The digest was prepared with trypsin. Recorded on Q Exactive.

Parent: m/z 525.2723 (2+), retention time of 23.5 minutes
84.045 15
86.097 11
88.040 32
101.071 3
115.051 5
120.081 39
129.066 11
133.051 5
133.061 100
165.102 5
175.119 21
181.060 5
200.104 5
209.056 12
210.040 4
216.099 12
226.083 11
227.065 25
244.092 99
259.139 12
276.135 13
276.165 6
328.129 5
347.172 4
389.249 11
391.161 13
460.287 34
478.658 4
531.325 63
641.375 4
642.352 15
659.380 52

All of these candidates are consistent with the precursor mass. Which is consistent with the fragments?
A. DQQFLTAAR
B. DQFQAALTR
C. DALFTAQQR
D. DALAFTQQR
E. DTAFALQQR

DQFQAALTR, labeled B.

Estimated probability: 0.99
Ion assignments:
84.045 imm(Q-17)
86.097 imm(L/I)
88.040 a1
101.071 imm(Q)
120.081 imm(F)
175.119 y1
200.104 int. QA
216.099 a2
226.083 b2-18
227.065 b2-17
244.092 b2
259.139 y2-17
276.135 int. QF
276.165 y2
347.172 int. FQA
389.249 y3
391.161 b3
460.287 y4
531.325 y5
641.375 y6-18
642.352 y6-17
659.380 y6